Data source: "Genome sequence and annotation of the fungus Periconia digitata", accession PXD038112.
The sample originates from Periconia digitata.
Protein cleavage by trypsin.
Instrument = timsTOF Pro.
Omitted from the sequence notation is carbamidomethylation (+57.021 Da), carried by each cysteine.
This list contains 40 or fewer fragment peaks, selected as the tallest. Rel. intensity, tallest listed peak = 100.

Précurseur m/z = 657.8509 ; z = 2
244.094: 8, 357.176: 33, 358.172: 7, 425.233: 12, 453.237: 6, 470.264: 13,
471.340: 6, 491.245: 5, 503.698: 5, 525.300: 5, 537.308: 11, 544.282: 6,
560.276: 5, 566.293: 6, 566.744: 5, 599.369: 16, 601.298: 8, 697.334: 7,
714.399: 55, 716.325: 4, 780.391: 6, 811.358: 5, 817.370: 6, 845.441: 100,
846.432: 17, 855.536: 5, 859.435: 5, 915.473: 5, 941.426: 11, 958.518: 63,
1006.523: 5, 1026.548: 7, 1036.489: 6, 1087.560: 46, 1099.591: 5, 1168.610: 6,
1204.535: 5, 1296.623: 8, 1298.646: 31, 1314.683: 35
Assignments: 599.37 y5; 714.40 y6; 845.44 y7; 958.52 y8; 1087.56 y9; 544.28 y9++; 357.18 b3; 470.26 b4; 601.30 b5; 716.33 b6; 1168.61 b10; 453.24 b4-NH3; 941.43 b8-NH3; 1314.68 p
Top hit: LNELMDELLPK, near certain
Molecular formula: C58H99N13O19S
Monoisotopic mass: 1313.6901 Da
Cleavages seen: 6 of 10
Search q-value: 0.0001
Protein's organism: Periconia digitata